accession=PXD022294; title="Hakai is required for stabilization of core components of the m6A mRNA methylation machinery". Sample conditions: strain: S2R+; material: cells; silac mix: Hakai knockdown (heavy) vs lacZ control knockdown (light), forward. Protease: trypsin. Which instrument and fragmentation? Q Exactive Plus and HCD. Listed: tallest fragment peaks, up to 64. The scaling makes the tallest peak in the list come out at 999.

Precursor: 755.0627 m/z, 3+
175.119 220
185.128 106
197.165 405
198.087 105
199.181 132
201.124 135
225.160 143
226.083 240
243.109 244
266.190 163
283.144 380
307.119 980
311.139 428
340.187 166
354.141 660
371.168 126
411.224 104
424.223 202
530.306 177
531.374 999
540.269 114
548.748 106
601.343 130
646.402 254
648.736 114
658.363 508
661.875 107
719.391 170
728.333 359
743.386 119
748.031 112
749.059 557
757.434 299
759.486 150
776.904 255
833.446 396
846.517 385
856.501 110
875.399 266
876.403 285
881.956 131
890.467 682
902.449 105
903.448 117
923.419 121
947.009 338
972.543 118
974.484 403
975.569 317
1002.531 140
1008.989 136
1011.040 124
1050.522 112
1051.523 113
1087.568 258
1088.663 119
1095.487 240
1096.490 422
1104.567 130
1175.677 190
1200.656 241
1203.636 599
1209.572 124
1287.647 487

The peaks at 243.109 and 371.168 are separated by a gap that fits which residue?
The spacing comes out at 128.059. That corresponds to glutamine (Q), residue mass 128.059.

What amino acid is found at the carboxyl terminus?
It is lysine (K).

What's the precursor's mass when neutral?
In daltons, 2262.166, from (m/z − 1.00728) × 3.

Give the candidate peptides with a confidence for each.
- QNQLNLDDFSLESLDPLR(+10)K(+8): confident

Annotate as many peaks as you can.
201.124 = internal SL; 226.083 = b2-NH3; 243.109 = b2; 266.190 = y4^2; 354.141 = b3-NH3; 371.168 = b3; 531.374 = y4; 646.402 = y5; 661.875 = y11^2; 719.391 = y12^2; 749.059 = p-H2O^3; 759.486 = y6; 776.904 = y13^2; 833.446 = y14^2; 846.517 = y7; 881.956 = y15-NH3^2; 890.467 = y15^2; 923.419 = b8-H2O; 947.009 = y16^2; 975.569 = y8; 1002.531 = y17-NH3^2; 1011.040 = y17^2; 1175.677 = y10

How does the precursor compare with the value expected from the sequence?
By calculation the m/z is 755.0610, which means an error of +2.3 ppm.

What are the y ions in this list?
y4, y5, y6, y7, y8, y10, y11, y12, y13, y14, y15, y16 and y17.

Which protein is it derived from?
PTB domain-containing adapter protein ced-6 (ced-6, Q7JUY7), residues 499 to 517.

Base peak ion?
Peak m/z 531.374 -> y4: the last 4 residues (PLRK), charge 1+.